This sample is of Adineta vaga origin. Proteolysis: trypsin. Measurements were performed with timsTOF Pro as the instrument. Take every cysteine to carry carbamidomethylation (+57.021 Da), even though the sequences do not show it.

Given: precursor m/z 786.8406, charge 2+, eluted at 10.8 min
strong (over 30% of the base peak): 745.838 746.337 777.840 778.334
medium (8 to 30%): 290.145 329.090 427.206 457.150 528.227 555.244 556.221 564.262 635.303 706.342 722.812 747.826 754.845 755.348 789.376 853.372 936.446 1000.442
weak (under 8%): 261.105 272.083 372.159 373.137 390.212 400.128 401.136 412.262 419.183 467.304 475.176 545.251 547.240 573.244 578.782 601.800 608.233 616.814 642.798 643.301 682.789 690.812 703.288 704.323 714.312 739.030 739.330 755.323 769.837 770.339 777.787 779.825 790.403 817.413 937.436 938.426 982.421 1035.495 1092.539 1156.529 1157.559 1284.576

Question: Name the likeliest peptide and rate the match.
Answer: QCGAGVFM(+15.99)AAHHDR
Estimated probability: 99%

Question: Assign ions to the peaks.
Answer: 290.145 is y2; 329.090 is b3-NH3; 400.128 is b4-NH3; 427.206 is y3; 457.150 is b5-NH3; 545.251 is a6; 547.240 is y4-NH3; 556.221 is b6-NH3; 564.262 is y4; 573.244 is b6; 635.303 is y5; 642.798 is y12^2; 643.301 is y12^2+i; 690.812 is y13-CH4SO^2; 703.288 is b7-NH3; 706.342 is y6; 722.812 is y13^2; 754.845 is prec-CH4SO^2; 755.348 is prec-CH4SO^2+i; 777.840 is prec-H2O^2; 778.334 is prec-NH3^2; 789.376 is y7-CH4SO; 853.372 is y7; 936.446 is y8-CH4SO; 982.421 is y8-H2O; 1000.442 is y8; 1092.539 is y10-CH4SO; 1156.529 is y10; 1284.576 is y12